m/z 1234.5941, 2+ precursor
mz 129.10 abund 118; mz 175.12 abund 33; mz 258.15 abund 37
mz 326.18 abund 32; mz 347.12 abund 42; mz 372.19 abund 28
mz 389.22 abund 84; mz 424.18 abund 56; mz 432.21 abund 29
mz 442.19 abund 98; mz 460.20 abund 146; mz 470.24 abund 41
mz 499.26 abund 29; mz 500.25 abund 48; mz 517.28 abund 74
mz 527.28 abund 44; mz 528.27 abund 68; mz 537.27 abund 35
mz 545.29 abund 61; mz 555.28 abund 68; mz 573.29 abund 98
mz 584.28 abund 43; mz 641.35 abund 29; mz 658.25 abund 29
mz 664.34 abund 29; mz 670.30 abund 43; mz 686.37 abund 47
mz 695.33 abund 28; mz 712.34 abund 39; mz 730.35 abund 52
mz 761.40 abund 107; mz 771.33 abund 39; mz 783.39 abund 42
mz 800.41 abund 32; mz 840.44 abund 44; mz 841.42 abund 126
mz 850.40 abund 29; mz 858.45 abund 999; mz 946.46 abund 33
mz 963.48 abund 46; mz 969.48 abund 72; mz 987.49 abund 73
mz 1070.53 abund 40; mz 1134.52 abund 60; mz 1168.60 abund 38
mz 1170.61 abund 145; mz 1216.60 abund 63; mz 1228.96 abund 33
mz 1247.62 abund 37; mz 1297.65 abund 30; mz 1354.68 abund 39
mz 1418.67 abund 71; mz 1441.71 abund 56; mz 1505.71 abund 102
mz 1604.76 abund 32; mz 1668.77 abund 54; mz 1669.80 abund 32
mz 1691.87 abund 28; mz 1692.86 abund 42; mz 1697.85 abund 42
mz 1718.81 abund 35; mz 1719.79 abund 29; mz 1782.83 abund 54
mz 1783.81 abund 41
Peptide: LGSSDILNYSGNLM(+15.99)EPPFQNQK
Posterior probability: 0.99
PTMs: oxidation on M14
Monoisotopic mass: 2467.1689 Da
Backbone bonds with an ion: 15 of 21
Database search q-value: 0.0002
Protein: Thioredoxin domain-containing protein 9 (TXNDC9, O14530)
Location: 179-200
Order taken from the database: L1-S3, S4-D5, G11-N12, N20-K22
Identified fragments: {"129.10": "y1-18", "258.15": "b3", "347.12": "GSSD internal", "372.19": "y3-17", "389.22": "y3", "432.21": "a5", "442.19": "b5-18", "460.20": "b5", "470.24": "PPFQ internal", "499.26": "y4-18", "500.25": "y4-17", "517.28": "y4", "545.29": "a6", "555.28": "b6-18", "573.29": "b6", "584.28": "PPFQN internal", "664.34": "y5", "686.37": "b7", "712.34": "PPFQNQ internal", "761.40": "y6", "783.39": "b8-17", "800.41": "b8", "841.42": "y7-17", "858.45": "y7", "946.46": "b9-17", "963.48": "b9", "969.48": "y8-18", "987.49": "y8", "1070.53": "y9-64", "1134.52": "y9", "1247.62": "y10", "1354.68": "y12-64", "1418.67": "y12", "1441.71": "y13-64", "1505.71": "y13", "1668.77": "y14", "1718.81": "y15-64", "1782.83": "y15"}

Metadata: The sample derives from Homo sapiens. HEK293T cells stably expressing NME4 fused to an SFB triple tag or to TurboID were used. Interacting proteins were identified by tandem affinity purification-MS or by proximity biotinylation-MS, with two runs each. enzyme=trypsin. MS/MS on Q Exactive HF, fragmentation by HCD.